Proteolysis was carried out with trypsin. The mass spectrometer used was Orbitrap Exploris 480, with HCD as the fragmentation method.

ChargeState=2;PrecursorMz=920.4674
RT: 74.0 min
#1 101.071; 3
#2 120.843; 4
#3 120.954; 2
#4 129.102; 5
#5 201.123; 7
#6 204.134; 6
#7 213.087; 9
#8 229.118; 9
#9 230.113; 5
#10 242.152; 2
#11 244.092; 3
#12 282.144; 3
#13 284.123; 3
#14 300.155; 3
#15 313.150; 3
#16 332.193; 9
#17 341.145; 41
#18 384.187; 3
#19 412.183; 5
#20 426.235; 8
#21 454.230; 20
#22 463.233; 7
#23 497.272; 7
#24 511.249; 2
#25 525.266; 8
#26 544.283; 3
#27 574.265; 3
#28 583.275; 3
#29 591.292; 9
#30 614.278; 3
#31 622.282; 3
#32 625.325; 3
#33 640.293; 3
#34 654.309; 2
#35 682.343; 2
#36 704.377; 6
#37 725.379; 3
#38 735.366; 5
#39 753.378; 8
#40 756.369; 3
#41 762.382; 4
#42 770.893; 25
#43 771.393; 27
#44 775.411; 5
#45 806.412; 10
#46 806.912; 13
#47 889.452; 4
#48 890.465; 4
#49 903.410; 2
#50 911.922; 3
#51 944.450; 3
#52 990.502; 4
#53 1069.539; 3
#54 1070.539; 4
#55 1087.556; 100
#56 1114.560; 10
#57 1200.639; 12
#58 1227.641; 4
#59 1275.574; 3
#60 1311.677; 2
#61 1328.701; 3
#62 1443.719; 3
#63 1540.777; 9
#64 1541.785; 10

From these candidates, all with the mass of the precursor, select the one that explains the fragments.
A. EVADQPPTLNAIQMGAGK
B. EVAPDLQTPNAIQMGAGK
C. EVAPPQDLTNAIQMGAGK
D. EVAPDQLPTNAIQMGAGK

Candidate D, EVAPDQLPTNAIQMGAGK.

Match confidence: 0.99
Peaks accounted for: 1087.556: y11, 341.145: internal PDQ, 771.393: y15²⁺ isotope, 770.893: y15²⁺, 454.230: internal PDQL, 806.912: y16²⁺ isotope, 1200.639: y12, 806.412: y16²⁺, 1541.785: y15 isotope, 591.292: y6, 229.118: b2, 1540.777: y15, 332.193: y4, 213.087: internal PD, 753.378: b7, 426.235: internal LPTN, 201.123: a2, 463.233: y5, 497.272: internal PTNAI, 204.134: y2, 704.377: y7, 412.183: internal APDQ, 735.366: b7-H2O, 129.102: y1-H2O, 775.411: y8, 990.502: y10, 762.382: y15-NH3²⁺, 889.452: y9, 574.265: y6-NH3, 640.293: b6, 1443.719: y14, 244.092: internal DQ, 300.155: b3, 622.282: b6-H2O, 725.379: a7, 313.150: internal PTN, 384.187: internal PTNA, 544.283: y11²⁺, 284.123: internal APD, 1069.539: y11-H2O, 1328.701: y13, 282.144: b3-H2O, 101.071: immonium Q, 242.152: internal QL, 1311.677: y13-NH3